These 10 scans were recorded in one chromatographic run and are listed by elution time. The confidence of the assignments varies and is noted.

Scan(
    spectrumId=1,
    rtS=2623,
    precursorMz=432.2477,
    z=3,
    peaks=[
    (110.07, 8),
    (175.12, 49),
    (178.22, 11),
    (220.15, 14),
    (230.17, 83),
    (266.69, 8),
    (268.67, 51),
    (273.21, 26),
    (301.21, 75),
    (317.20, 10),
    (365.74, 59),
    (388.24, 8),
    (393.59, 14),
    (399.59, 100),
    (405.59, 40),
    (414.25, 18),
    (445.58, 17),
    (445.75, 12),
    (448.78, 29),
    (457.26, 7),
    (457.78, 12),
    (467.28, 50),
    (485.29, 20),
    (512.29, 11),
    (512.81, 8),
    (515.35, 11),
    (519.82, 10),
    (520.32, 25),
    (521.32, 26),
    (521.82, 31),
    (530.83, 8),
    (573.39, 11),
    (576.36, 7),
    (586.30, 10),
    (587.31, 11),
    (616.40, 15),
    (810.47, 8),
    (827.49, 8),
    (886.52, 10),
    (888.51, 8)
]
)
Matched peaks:
175.12,y1 +R
266.69,y2(2+) +K[TMT6plex]
365.74,y4(2+) +PT
301.21,b1 +[TMT6plex]-A
515.35,y2-NH3
616.40,y3-NH3
448.78,y6-H3PO4(2+)
467.28,b3-H3PO4
273.21,a1
399.59,precursor-H3PO4(3+)
230.17,whole tag
Best match: [TMT6plex]-APS[Phospho]PTK[TMT6plex]R
Confidence: 0.98
Observed mass: 1293.721 Da; Stretches of unproven order: P2-S3, P4-T5

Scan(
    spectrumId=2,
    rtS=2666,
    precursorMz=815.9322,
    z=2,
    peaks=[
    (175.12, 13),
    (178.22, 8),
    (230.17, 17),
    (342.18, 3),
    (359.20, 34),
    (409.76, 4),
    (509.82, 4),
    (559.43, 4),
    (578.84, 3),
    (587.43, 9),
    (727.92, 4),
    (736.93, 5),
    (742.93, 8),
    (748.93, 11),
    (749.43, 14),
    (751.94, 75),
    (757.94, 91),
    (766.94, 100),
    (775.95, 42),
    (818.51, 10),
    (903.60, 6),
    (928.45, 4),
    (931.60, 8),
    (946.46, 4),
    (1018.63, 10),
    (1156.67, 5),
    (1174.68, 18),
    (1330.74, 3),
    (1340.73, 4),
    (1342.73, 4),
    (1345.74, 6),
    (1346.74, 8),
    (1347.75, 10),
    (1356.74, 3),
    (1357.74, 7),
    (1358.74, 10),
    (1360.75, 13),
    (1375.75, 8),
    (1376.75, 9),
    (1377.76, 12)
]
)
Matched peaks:
175.12,y1 +R
359.20,y3 +PS
587.43,b1 +[TMT6plex]-K[TMT6plex]
818.51,b4 +SGS
931.60,b5 +I
1018.63,b6 +S
509.82,b6(2+)
342.18,y3-NH3
946.46,y10-H3PO4
1174.68,b8-H3PO4
559.43,a1
903.60,a5
766.94,precursor-H3PO4(2+)
230.17,whole tag
Best match: [TMT6plex]-K[TMT6plex]SGSISSS[Phospho]PSR
Confidence: 0.85
Lower-ranked matches: [TMT6plex]-K[TMT6plex]SGSISS[Phospho]SPSR, probability 0.10
Observed mass: 1629.850 Da; Stretches of unproven order: S2-S4, S7-S8, P9-S10

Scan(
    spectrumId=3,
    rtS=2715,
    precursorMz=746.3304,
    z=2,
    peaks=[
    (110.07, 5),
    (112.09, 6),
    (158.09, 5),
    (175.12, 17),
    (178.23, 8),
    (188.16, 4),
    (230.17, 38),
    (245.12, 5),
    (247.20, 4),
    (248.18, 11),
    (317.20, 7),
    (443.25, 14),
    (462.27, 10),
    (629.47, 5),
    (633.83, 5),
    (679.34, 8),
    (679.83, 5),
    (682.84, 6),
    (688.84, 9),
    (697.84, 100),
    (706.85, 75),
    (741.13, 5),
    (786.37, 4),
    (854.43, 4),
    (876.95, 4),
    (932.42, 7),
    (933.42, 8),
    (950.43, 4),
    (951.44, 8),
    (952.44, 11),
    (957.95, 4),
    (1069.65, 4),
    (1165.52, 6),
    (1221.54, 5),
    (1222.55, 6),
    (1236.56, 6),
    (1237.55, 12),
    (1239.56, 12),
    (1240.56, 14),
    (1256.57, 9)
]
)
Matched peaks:
175.12,y1 +R
462.27,y4 +LSS
951.44,y9
317.20,b1 +[TMT6plex]-S
158.09,y1-NH3
245.12,y2-NH3
933.42,y9-H2O
443.25,b3-H3PO4
932.42,b8-H3PO4
112.09,immonium R-NH3
230.17,whole tag
Best match: [TMT6plex]-SGS[Phospho]GSESELSSR
Confidence: 0.85
Observed mass: 1490.646 Da; Stretches of unproven order: G2-S3, G4-E8, L9-S11

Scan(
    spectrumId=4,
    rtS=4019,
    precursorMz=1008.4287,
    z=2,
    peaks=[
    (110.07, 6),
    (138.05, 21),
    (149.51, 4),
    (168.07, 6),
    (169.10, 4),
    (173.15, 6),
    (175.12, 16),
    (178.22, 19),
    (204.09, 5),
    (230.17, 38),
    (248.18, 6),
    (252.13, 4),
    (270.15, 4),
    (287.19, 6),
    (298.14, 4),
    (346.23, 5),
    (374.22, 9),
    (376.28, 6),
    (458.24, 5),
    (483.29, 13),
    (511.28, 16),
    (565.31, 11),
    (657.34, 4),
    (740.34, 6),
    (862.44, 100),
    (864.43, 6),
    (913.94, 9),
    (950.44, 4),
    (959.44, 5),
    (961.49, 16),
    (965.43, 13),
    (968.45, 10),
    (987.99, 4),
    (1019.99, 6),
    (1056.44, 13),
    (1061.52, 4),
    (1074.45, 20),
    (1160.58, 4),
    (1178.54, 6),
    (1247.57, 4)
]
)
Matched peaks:
175.12,y1 +R
565.31,y4 +YNL
862.44,y7 +PAE
1178.54,y11
287.19,b1 +[TMT6plex]-G
374.22,b2 +S
511.28,b3 +H
1247.57,y12-H3PO4
740.34,b5-H3PO4
1056.44,b9-H3PO4
346.23,a2
483.29,a3
959.44,precursor-H3PO4(2+)
169.10,int. PA
298.14,int. PAE
110.07,immonium H
230.17,whole tag
Best match: [TMT6plex]-GSHC[Carbamidomethyl]S[Phospho]GSGDPAEYNLR
Confidence: 0.95
Observed mass: 2014.843 Da; Stretches of unproven order: C4-S5, G6-D9, P10-E12, Y13-L15

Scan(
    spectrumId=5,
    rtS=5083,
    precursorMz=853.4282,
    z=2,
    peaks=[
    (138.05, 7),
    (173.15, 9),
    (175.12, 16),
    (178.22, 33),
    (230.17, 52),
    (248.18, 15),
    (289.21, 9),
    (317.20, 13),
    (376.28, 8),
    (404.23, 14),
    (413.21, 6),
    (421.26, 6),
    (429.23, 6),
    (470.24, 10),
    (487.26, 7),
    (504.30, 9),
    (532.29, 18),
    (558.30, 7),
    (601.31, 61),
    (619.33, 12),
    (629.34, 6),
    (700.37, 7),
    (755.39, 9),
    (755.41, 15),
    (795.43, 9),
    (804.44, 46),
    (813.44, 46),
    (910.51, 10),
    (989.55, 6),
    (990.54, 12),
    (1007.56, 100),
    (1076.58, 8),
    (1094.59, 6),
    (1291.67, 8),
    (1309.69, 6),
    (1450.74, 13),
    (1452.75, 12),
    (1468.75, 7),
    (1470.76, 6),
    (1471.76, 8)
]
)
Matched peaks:
175.12,y1 +R
487.26,y5
558.30,y6 +A
629.34,y7 +A
700.37,y8 +A
910.51,y10 +PL
1007.56,y11 +P
317.20,b1 +[TMT6plex]-S
404.23,b2 +S
532.29,b3 +Q
413.21,y4-NH3
470.24,y5-NH3
989.55,y11-H2O
990.54,y11-NH3
1076.58,y12-H3PO4
1291.67,y14-H3PO4
601.31,b4-H3PO4
289.21,a1
504.30,a3
804.44,precursor-H3PO4(2+)
230.17,whole tag
Best match: [TMT6plex]-SSQS[Phospho]PPLAAAGPSAR
Confidence: 0.99
Observed mass: 1704.842 Da; Stretches of unproven order: P6-L7, G11-A14

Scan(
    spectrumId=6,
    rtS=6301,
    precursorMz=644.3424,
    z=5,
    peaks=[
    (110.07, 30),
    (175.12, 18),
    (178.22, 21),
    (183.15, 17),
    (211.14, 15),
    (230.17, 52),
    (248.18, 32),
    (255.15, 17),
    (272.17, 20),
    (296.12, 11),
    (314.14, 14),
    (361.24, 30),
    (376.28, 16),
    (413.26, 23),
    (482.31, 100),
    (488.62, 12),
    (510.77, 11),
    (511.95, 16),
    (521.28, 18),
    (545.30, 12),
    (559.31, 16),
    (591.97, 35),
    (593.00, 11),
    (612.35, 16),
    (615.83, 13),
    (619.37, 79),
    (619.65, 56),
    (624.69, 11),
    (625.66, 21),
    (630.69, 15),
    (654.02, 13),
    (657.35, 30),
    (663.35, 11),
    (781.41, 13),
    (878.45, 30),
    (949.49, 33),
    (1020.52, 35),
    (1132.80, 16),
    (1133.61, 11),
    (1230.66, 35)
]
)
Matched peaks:
175.12,y1 +R
272.17,y2 +P
482.31,y4 +PL
619.37,y5 +H
878.45,y8 +GSD
949.49,y9 +A
1020.52,y10 +A
510.77,y10(2+)
1133.61,y11 +L
1230.66,y12 +P
615.83,y12(2+)
361.24,b4(2+)
781.41,b11(2+)
521.28,b11(3+)
591.97,b13(3+) +PD
625.66,b14(3+) +T
663.35,b15(3+) +L
255.15,y2-NH3
183.15,int. LP-CO
211.14,int. LP
296.12,int. PDT-H2O
314.14,int. PDT
110.07,immonium H
230.17,whole tag
Best match: [TMT6plex]-HVVRPPPRS[Phospho]PEPDTLPLAAGSDHPLPR
Confidence: 0.98
Observed mass: 3216.676 Da; Stretches of unproven order: H1-R4, P5-E11, P12-D13, G20-D22, P24-L25

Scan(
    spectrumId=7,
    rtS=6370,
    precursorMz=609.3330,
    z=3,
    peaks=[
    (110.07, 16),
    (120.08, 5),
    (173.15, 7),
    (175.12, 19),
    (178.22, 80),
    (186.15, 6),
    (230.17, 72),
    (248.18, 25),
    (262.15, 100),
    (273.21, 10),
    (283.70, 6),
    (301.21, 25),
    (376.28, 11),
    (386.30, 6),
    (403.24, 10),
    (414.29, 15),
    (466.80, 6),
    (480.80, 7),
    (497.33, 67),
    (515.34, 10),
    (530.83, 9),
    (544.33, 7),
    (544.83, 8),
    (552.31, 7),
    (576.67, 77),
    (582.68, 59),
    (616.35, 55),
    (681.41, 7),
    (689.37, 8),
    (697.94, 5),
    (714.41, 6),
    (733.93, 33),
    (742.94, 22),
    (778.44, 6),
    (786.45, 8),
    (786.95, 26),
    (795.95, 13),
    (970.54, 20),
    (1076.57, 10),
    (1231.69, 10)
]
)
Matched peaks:
175.12,y1 +R
262.15,y2 +S
403.24,y5(2+) +AK[TMT6plex]D
1231.69,y9
616.35,y9(2+)
301.21,b1 +[TMT6plex]-A
414.29,b2 +L
714.41,y11-H3PO4(2+)
497.33,b3-H3PO4
681.41,b5-H3PO4
733.93,b10-H3PO4(2+)
273.21,a1
386.30,a2
576.67,precursor-H3PO4(3+)
544.33,int. AK[TMT6plex]D
230.17,whole tag
Best match: [TMT6plex]-ALT[Phospho]PSIEAK[TMT6plex]DSR
Confidence: 0.99
Observed mass: 1824.977 Da; Stretches of unproven order: P4-E7, A8-D10

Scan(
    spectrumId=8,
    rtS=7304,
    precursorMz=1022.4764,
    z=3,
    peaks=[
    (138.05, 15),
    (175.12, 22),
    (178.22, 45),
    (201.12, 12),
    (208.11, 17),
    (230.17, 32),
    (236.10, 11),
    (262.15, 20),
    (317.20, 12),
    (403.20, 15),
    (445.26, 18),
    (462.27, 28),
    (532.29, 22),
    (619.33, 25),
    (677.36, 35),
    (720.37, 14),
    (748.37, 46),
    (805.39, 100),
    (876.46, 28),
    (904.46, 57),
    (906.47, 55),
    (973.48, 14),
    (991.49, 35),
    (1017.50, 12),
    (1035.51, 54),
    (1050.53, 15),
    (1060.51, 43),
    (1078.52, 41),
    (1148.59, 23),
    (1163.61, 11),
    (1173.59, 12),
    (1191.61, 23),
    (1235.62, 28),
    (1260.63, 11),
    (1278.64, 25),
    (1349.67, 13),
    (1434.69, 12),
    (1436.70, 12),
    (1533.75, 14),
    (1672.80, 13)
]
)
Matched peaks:
175.12,y1 +R
262.15,y2 +S
462.27,y4 +SL
677.36,y6 +SQ
906.47,y8 +TQ
1035.51,y9 +E
1148.59,y10 +L
1235.62,y11 +S
1349.67,y12 +N
1436.70,y13 +S
1533.75,y14 +P
317.20,b1 +[TMT6plex]-S
445.26,b2 +Q
532.29,b3 +S
619.33,b4 +S
748.37,b5 +E
805.39,b6 +G
904.46,b7 +V
991.49,b8 +S
1078.52,b9 +S
1191.61,b10 +L
1278.64,b11 +S
1017.50,y9-H2O
973.48,b8-H2O
1060.51,b9-H2O
1173.59,b10-H2O
1260.63,b11-H2O
1434.69,b13-H3PO4
720.37,a5
876.46,a7
1050.53,a9
1163.61,a10
201.12,int. SL
230.17,whole tag
Best match: [TMT6plex]-SQSSEGVSSLSSS[Phospho]PSNSLETQSQSLSR
Confidence: 0.90
Lower-ranked matches: [TMT6plex]-SQSSEGVSSLSS[Phospho]SPSNSLETQSQSLSR, probability 0.10
Observed mass: 3064.407 Da; Stretches of unproven order: S12-S13, T20-Q21, S22-Q23, S24-L25

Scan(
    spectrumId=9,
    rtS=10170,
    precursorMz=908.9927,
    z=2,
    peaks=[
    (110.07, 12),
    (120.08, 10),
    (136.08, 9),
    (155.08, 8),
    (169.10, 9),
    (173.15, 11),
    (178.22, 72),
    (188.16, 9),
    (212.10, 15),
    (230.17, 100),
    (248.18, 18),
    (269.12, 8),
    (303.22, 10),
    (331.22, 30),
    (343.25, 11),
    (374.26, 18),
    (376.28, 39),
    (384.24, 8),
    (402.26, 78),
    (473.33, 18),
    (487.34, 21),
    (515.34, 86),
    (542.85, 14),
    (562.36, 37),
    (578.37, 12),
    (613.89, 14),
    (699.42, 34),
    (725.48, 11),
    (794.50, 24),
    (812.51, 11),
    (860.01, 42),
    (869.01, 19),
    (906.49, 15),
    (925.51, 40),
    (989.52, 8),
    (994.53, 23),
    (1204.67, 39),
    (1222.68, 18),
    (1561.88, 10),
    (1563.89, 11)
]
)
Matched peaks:
376.28,y1 +K[TMT6plex]
562.36,y2 +W
699.42,y3 +H
925.51,y5 +PE
331.22,b1 +[TMT6plex]-T
402.26,b2 +A
515.34,b3 +L
725.48,b5 +PL
989.52,b7 +S[Phospho]P
994.53,y6-H3PO4
1204.67,y8-H3PO4
384.24,b2-H2O
794.50,b6-H3PO4
303.22,a1
374.26,a2
487.34,a3
860.01,precursor-H3PO4(2+)
110.07,immonium H
230.17,whole tag
Best match: [TMT6plex]-TALPLS[Phospho]PEHWK[TMT6plex]
Confidence: 0.99
Observed mass: 1815.971 Da; Stretches of unproven order: P4-L5

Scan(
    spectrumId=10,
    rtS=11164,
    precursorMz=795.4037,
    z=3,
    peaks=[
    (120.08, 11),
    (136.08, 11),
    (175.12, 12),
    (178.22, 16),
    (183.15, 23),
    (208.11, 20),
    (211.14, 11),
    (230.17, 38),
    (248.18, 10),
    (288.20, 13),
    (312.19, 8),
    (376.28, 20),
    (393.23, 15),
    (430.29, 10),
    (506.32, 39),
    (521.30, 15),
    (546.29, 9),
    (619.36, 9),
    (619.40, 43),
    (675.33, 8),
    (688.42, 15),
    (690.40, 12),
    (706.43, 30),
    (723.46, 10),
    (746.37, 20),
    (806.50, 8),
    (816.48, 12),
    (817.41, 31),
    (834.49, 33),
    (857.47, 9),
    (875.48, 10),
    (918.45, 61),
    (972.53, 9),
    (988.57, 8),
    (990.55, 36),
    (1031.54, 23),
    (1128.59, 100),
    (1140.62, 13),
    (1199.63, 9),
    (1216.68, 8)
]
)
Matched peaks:
175.12,y1 +R
288.20,y2 +L
546.29,y4 +EE
675.33,y5 +E
746.37,y6 +A
817.41,y7 +A
918.45,y8 +T
1031.54,y9 +L
1128.59,y10 +P
1199.63,y11 +A
393.23,b1 +[TMT6plex]-Y
506.32,b2 +L
619.40,b3 +L
706.43,b4 +S
834.49,b5 +Q
688.42,b4-H2O
816.48,b5-H2O
990.55,b7-H3PO4
806.50,a5
183.15,int. PL-CO
211.14,int. PL
312.19,int. PLT
136.08,immonium Y
230.17,whole tag
Best match: [TMT6plex]-YLLSQSS[Phospho]PAPLTAAEEELR
Confidence: 0.75
Lower-ranked matches: [TMT6plex]-YLLSQS[Phospho]SPAPLTAAEEELR, probability 0.25
Observed mass: 2383.189 Da

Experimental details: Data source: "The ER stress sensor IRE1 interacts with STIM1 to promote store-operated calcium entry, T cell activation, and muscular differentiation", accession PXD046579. Derived from Mus musculus. Phosphoproteomic comparison of IRE1 knockout mouse embryonic fibroblasts with knockout cells re-expressing HA-tagged IRE1, grown in 25 mM glucose medium. Biological replicates of both genotypes were TMT-labelled, pooled and analysed in a single multiplexed run after phosphopeptide enrichment. Lysis, trypsin digestion, TMT labelling, pooling, Fe-NTA phosphopeptide enrichment; nanoLC C18 180 min gradient on Orbitrap Fusion Lumos, DDA with HCD MS2 in Orbitrap. The sample: strain: mouse embryonic fibroblasts; material: cells; medium: 25 mM glucose medium; extract: Fe-NTA phosphopeptide enrichment; mixed genotypes: IRE1 knockout and IRE1 knockout with IRE1-HA re-expression. Enzyme: trypsin. MS instrument: Orbitrap Fusion Lumos | fragmentation: HCD.